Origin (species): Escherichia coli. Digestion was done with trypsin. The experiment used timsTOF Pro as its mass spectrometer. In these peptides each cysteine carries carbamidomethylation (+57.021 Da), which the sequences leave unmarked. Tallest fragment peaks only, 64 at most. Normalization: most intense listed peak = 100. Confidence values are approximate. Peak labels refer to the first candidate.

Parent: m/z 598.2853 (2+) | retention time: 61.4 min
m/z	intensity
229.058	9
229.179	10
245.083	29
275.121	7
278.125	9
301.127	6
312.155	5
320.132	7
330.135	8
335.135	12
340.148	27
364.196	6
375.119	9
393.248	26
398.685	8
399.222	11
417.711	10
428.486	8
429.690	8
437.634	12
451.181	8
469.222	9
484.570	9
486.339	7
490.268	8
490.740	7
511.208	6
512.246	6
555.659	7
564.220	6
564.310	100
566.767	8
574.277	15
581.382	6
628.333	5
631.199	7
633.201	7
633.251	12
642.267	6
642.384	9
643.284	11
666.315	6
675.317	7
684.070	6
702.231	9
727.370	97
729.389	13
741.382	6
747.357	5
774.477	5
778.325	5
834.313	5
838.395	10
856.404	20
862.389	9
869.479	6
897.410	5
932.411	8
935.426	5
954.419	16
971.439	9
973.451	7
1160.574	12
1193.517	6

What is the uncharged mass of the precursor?
Result 1194.556 Da; calc: (m/z − 1.00728) × 2.

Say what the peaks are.
393.248: y3 +FVK | 564.310: y5 +GN | 727.370: y6 +Y | 364.196: y6++ | 856.404: y7 +E | 971.439: y8 +D | 340.148: b3 +[-17.0265]-QID | 490.268: y4-NH3 | 838.395: y7-H2O | 954.419: y8-NH3 | 451.181: b4-H2O | 312.155: a3 | 335.135: int(YGN)

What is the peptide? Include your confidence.
[-17.0265]-QIDEYGNFVK (confidence 99%)